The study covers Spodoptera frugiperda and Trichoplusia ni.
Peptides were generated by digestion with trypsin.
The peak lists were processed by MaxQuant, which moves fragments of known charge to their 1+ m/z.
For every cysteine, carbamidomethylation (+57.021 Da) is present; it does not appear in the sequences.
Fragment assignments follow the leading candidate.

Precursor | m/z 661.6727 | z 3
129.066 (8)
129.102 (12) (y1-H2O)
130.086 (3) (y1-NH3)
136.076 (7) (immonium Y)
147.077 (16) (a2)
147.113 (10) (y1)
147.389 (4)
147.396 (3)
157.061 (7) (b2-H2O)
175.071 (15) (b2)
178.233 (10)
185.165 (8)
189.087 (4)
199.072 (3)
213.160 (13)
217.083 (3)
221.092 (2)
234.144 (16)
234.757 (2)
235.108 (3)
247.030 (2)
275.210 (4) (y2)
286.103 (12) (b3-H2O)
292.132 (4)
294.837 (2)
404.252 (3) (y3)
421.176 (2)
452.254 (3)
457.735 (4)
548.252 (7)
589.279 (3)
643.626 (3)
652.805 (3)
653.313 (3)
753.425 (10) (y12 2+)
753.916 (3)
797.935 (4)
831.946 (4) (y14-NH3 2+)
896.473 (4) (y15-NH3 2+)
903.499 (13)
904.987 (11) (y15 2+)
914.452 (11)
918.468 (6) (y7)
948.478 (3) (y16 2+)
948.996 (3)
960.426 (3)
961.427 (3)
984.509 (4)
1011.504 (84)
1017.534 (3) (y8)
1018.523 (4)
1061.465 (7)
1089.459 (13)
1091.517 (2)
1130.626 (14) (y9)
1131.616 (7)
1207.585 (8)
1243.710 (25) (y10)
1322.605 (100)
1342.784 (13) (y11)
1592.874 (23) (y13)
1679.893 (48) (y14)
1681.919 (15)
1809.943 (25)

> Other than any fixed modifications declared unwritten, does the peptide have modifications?
No, nothing to report.

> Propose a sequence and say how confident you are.
SSESSYVILVNREDEKK (prob. 0.99)

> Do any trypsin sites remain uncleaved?
The number of missed sites is 2: after R12 and K16.

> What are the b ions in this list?
b2.